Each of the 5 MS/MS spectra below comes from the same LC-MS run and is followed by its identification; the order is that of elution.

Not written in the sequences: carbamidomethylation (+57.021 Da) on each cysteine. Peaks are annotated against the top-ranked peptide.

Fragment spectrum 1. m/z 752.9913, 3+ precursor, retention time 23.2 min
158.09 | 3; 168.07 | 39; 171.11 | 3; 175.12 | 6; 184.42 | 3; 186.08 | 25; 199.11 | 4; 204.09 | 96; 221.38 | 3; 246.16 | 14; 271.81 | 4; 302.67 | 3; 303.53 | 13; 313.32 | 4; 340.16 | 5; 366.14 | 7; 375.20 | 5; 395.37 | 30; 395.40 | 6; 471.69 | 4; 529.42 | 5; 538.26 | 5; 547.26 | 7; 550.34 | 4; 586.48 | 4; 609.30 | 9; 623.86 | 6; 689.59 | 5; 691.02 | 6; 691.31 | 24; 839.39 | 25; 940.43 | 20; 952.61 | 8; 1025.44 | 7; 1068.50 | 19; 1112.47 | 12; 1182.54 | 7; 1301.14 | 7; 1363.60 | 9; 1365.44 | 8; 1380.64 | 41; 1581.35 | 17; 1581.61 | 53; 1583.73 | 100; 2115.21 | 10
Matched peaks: 175.12: y1 | 246.16: y2 | 375.20: y3 | 538.26: y4 | 609.30: y5 | 839.39: y7 | 940.43: y8 | 1068.50: y9 | 1182.54: y10 | 199.11: b2 | 158.09: y1-17 | 171.11: a2 | 168.07: HexNAc-2H2O oxonium | 186.08: HexNAc-H2O oxonium | 204.09: HexNAc oxonium | 366.14: HexHexNAc oxonium | 1380.64: Y0 | 1583.73: Y1 | 340.16: internal PNQ
ID: TPNQTTEAYEAR, glycosylated (about 876 Da of glycan, composition uncertain)
Confidence in the match: 90%
Other candidates: none
Precursor neutral mass: 2255.952 Da

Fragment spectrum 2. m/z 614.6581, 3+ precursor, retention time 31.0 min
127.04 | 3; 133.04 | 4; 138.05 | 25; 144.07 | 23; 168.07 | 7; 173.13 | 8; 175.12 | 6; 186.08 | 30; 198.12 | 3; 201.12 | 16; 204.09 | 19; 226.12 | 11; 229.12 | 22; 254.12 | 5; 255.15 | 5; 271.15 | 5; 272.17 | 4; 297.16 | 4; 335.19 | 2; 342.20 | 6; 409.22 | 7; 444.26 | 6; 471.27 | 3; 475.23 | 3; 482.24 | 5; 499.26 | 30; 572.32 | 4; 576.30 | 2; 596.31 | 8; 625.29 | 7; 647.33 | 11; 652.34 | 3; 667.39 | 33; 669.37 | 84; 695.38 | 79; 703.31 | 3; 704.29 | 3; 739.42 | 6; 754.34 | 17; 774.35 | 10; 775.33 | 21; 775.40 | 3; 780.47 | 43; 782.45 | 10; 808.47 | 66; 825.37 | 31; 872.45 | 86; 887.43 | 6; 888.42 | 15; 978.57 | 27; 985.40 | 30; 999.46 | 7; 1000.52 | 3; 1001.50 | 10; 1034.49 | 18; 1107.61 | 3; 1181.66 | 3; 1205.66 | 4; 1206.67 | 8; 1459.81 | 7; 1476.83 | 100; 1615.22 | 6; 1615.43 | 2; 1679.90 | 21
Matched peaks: 175.12: y1 | 272.17: y2 | 444.26: y4 | 572.32: y5 | 669.37: y6 | 335.19: y6^2 | 782.45: y7 | 978.57: y9 | 1107.61: y10 | 271.15: b2 | 499.26: b4 | 596.31: b5 | 695.38: b6 | 808.47: b7 | 1205.66: b11 | 255.15: y2-17 | 652.34: y6-17 | 254.12: b2-17 | 482.24: b4-17 | 471.27: a4 | 667.39: a6 | 780.47: a7 | 138.05: HexNAc fragment oxonium | 144.07: HexNAc fragment oxonium | 168.07: HexNAc-2H2O oxonium | 186.08: HexNAc-H2O oxonium | 204.09: HexNAc oxonium | 1476.83: Y0 | 1679.90: Y1 | 198.12: internal PQ-28 | 201.12: internal VE-28 | 226.12: internal PQ | 229.12: internal VE | 297.16: internal PQA
ID: NRVEPVLPQAT[Glycan:O-HexNAc1Hex1]PR
Confidence in the match: 90%
Other candidates: none
Cleavages seen: 10 of 12 | Precursor neutral mass: 1840.952 Da

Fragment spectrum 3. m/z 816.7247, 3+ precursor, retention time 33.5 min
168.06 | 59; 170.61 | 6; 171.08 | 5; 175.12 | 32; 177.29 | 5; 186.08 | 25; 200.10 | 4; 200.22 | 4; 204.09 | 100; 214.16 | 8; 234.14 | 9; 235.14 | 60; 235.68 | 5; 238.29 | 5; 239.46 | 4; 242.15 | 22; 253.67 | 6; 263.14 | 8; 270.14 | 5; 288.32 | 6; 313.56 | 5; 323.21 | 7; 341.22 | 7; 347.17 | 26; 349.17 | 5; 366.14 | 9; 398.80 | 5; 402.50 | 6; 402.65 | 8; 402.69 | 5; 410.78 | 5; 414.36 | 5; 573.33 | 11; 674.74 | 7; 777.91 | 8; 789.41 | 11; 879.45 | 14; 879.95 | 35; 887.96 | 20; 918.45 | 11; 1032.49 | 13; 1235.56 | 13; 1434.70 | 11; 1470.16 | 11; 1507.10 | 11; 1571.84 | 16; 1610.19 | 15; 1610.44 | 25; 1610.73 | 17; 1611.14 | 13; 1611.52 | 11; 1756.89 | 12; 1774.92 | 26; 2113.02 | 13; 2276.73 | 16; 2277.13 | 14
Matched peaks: 175.12: y1 | 347.17: y3 | 573.33: y5 | 789.41: y7 | 918.45: y8 | 1032.49: y9 | 242.15: b2 | 341.22: b3 | 323.21: b3-18 | 214.16: a2 | 168.06: HexNAc-2H2O oxonium | 186.08: HexNAc-H2O oxonium | 204.09: HexNAc oxonium | 366.14: HexHexNAc oxonium | 887.96: Y1^2 | 1571.84: Y0 | 1774.92: Y1
ID: QLVAKNESELIGDR, glycosylated (about 876 Da of glycan, composition uncertain)
Confidence in the match: 90%
Other candidates: none
Precursor neutral mass: 2447.152 Da

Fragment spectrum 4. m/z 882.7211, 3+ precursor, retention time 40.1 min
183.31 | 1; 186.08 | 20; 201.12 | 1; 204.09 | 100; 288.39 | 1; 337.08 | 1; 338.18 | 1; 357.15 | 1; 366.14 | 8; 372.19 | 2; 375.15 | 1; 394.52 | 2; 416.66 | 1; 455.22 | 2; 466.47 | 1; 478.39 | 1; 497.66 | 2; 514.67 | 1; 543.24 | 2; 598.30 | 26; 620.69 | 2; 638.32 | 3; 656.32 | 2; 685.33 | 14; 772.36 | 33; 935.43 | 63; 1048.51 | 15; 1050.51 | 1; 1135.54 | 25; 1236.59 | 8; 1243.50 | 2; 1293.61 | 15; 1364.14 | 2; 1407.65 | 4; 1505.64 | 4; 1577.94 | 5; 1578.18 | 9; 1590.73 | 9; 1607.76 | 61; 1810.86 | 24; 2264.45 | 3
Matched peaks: 338.18: y2 | 598.30: y4 | 685.33: y5 | 772.36: y6 | 935.43: y7 | 1048.51: y8 | 1135.54: y9 | 1236.59: y10 | 1293.61: y11 | 1407.65: y12 | 201.12: b2 | 372.19: b4 | 455.22: b5-18 | 543.24: b6-17 | 656.32: b7-17 | 186.08: HexNAc-H2O oxonium | 204.09: HexNAc oxonium | 366.14: HexHexNAc oxonium | 1607.76: Y0 | 1810.86: Y1
ID: LSNGTSIYSSPYYR with an N-glycan of about 1038 Da, composition not settled
Confidence in the match: 90%
Other candidates: none
Precursor neutral mass: 2645.141 Da

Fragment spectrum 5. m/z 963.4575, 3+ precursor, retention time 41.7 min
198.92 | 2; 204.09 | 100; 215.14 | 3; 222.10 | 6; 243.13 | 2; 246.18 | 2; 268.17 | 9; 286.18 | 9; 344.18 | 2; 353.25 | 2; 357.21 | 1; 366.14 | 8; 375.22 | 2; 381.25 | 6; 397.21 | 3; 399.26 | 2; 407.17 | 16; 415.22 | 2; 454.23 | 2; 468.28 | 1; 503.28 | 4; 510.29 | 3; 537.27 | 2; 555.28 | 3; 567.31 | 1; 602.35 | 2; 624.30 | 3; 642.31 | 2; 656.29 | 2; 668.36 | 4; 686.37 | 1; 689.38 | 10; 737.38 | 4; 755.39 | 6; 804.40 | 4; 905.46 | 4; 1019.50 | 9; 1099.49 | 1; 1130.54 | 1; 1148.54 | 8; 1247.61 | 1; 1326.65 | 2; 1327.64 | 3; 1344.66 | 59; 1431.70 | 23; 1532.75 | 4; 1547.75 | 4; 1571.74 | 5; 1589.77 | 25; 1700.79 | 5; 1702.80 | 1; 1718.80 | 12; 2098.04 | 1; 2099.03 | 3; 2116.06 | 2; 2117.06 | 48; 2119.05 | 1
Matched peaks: 246.18: y2 | 375.22: y3 | 503.28: y4 | 602.35: y5 | 689.38: y6 | 804.40: y7 | 905.46: y8 | 1019.50: y9 | 1148.54: y10 | 1247.61: y11 | 1344.66: y12 | 1431.70: y13 | 1532.75: y14 | 1589.77: y15 | 1718.80: y16 | 286.18: b3 | 399.26: b4 | 686.37: b7 | 357.21: y3-18 | 1130.54: y10-18 | 1326.65: y12-18 | 1327.64: y12-17 | 1571.74: y15-18 | 1700.79: y16-18 | 268.17: b3-18 | 381.25: b4-18 | 510.29: b5-18 | 567.31: b6-18 | 668.36: b7-18 | 755.39: b8-18 | 204.09: HexNAc oxonium | 366.14: HexHexNAc oxonium | 2117.06: Y0 | 215.14: internal LT | 243.13: internal IE | 344.18: internal TIE | 656.29: internal PVENTD
ID: ALTIEGTSPVENTDSVQEVK with O-linked sugar of composition HexNAc3Hex1 (+771.291 Da) (unlocalised)
Confidence in the match: 90%
Other candidates: none
Precursor neutral mass: 2887.351 Da

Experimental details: The sample was taken from Schistosoma mansoni. Conditions of this sample: material: esophageal fragment; time: adult, 45 days after mouse infection. The proteins had been digested by trypsin.